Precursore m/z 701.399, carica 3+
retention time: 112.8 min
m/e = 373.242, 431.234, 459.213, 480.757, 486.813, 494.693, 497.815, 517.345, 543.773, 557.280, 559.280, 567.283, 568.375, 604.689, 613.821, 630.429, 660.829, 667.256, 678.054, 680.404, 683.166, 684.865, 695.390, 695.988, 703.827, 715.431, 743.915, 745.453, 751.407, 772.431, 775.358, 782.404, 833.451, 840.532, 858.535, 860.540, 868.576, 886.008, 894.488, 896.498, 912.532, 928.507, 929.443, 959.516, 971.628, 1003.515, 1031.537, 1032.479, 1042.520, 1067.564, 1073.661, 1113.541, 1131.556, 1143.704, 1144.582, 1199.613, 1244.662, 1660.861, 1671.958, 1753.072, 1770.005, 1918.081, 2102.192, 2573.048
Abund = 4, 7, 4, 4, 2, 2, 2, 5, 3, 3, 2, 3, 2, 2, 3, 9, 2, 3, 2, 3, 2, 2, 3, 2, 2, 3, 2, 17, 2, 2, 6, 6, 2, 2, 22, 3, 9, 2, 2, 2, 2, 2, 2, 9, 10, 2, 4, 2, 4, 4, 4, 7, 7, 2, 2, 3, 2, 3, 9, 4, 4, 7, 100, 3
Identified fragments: prec 2102.192 | y7 858.535 | y6 745.453 | y8 971.628 | y5 630.429 | y15 1671.958 | b11-H2O 1113.541 | b11 1131.556 | y17 1918.081 | b4 431.234 | y4 517.345 | b11-CH4SO 1067.564 | b11-H2O++ 557.280 | b12-H2O++ 613.821 | prec-H2O+++ 695.390 | b7 715.431 | b12 1244.662 | y10 1143.704 | y13++ 743.915 | y14++ 772.431 | y7-H2O 840.532 | y16++ 886.008
Potential peptides: {"AIM(+15.99)VKGVDEATIIDILTKR": 0.99}
Modified residues: oxidation on M3
Matched intensity: 64%
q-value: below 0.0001
Protein: Annexin A1 (ANXA1, P04083)
Protein's organism: Homo sapiens
Order not fixed by the main ion series: A1-I2, D8-E9, A10-T11, L16-R19

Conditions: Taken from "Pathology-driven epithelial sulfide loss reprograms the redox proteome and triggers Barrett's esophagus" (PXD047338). The sample originates from Homo sapiens. Recorded for this sample: material: esophageal biopsy. Enzyme: trypsin. The experiment used timsTOF Pro 2 as its mass spectrometer.